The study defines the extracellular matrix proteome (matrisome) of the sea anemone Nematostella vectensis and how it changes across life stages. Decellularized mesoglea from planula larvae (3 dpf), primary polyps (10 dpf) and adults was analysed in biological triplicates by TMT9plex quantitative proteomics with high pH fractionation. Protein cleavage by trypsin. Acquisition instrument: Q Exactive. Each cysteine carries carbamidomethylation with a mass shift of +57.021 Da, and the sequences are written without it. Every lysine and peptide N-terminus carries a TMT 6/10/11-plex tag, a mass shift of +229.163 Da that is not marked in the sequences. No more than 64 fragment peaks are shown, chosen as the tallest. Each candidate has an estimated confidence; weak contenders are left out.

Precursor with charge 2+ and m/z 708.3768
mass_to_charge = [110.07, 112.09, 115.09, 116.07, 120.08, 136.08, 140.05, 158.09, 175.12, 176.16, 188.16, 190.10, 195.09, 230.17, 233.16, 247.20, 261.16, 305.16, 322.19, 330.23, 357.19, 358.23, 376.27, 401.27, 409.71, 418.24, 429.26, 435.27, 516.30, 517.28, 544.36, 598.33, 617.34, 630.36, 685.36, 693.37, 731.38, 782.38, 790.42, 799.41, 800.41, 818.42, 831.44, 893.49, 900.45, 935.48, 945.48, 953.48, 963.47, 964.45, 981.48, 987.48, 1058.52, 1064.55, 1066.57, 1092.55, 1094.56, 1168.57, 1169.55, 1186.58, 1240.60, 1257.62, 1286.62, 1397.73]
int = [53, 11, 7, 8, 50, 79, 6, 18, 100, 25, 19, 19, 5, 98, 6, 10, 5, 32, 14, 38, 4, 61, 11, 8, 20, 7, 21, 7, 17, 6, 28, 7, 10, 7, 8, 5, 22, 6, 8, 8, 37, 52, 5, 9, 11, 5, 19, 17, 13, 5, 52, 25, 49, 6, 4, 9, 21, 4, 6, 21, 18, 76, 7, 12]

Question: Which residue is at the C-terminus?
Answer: Arginine [R].

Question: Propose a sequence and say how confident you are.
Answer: QASTNSYIFR (prob. 0.99)

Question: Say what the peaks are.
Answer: immonium R-NH3 (112.09), immonium F (120.08), immonium Y (136.08), y1-NH3 (158.09), y1 (175.12), whole tag (230.17), internal IF-CO (233.16), internal IF (261.16), y2-NH3 (305.16), y2 (322.19), a1 (330.23), b1 (358.23), a2 (401.27), y3-NH3 (418.24), b2 (429.26), y3 (435.27), b3 (516.30), y4 (598.33), b4 (617.34), y5 (685.36), b5 (731.38), y6-NH3 (782.38), a6 (790.42), y6 (799.41), b6-H2O (800.41), b6 (818.42), y7 (900.45), a7 (953.48), b7-H2O (963.47), b7-NH3 (964.45), b7 (981.48), y8 (987.48), y9 (1058.52), a8 (1066.57), b8 (1094.56)

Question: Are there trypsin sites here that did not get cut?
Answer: It has none.